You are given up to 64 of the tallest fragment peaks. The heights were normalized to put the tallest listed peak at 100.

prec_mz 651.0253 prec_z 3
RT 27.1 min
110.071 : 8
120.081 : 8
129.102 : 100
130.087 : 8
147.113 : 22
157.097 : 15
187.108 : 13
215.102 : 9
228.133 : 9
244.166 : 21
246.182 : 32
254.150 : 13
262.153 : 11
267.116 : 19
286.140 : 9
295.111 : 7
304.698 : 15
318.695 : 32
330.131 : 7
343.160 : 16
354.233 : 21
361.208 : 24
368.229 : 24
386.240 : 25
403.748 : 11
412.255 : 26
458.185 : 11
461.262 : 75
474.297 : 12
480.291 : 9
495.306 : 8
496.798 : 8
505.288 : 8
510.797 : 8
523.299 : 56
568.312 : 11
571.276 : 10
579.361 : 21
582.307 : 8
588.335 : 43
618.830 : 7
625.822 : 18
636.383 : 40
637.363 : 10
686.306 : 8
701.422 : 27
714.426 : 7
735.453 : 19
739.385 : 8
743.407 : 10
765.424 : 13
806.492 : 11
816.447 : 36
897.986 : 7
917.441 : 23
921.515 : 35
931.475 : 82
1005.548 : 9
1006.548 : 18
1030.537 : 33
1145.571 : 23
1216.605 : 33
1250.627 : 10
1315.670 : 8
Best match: GVKTHLVADVDDINIDVK
Confidence: almost certain
Modified residues: none; Calculated mass: 1950.0422 Da; Precursor mass error: +6.1 ppm; Share of listed intensity explained: 78%; Bonds covered: 15 of 17; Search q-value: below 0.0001; Protein's organism: Akkermansia muciniphila; Measured neutral mass: 1950.054 Da; Residues the ladder does not order: G1-V2, K3-T4
Peak identities:
147.113: y1
246.182: y2
361.208: y3
474.297: y4
588.335: y5
701.422: y6
816.447: y7
931.475: y8
1030.537: y9
1145.571: y10
1216.605: y11
1315.670: y12
897.986: y16²⁺
157.097: b2
386.240: b4
523.299: b5
262.153: b5²⁺
636.383: b6
318.695: b6²⁺
735.453: b7
368.229: b7²⁺
806.492: b8
403.748: b8²⁺
921.515: b9
461.262: b9²⁺
510.797: b10²⁺
568.312: b11²⁺
1250.627: b12
625.822: b12²⁺
739.385: b14²⁺
130.087: y1-NH3
505.288: b5-H2O
129.102: a2
495.306: a5
187.108: DV-CO internal
215.102: DV internal
228.133: IN internal
286.140: VAD internal
330.131: DVD internal
343.160: DIN internal
458.185: DDIN internal
480.291: KTHL internal
110.071: immonium H

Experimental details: The sample was obtained from Akkermansia muciniphila ATCC BAA-835. Sample details: strain: MucT (ATCC BAA-835); material: cells; medium: basal medium; treatment: vehicle control; time: 21 h. The peptides come from proteins digested with trypsin. The spectra come from Orbitrap Exploris 480, and fragmentation was by HCD.